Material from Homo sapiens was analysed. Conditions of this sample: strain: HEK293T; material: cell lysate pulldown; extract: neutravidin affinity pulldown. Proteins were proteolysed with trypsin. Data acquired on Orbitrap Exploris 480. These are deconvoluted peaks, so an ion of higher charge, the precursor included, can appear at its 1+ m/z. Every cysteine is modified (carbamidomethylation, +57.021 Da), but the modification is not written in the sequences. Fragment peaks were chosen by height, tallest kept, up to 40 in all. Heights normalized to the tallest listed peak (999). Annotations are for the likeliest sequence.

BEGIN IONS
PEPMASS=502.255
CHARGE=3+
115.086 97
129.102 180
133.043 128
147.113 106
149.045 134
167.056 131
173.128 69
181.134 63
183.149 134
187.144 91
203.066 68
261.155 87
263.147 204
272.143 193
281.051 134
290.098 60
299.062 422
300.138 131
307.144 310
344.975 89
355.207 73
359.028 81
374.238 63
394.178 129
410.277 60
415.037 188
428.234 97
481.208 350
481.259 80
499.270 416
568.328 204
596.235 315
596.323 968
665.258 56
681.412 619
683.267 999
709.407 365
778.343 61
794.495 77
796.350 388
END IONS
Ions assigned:
- 147.11: y1
- 307.14: y2
- 394.18: y3
- 481.21: y4
- 596.24: y5
- 683.27: y6
- 796.35: y7
- 300.14: b2
- 428.23: b3
- 499.27: b4
- 596.32: b5
- 709.41: b6
- 355.21: b6^2
- 129.10: y1-H2O
- 665.26: y6-H2O
- 778.34: y7-H2O
- 481.26: b4-H2O
- 272.14: a2
- 568.33: a5
- 681.41: a6
- 203.07: SD internal
- 290.10: SDS internal
- 410.28: LKAP internal
- 133.04: imm. C(cam)
Proposed peptide: (+26.02)-CLKAPILSDSSCK (90%)
Monoisotopic mass: 1503.7425 Da; Matched intensity: 75%; Backbone bonds with an ion: 11 of 12; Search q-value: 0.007; Source protein: Serine protease 1 (PRSS1, P00760); Protein positions: 160-172; Species: Bos taurus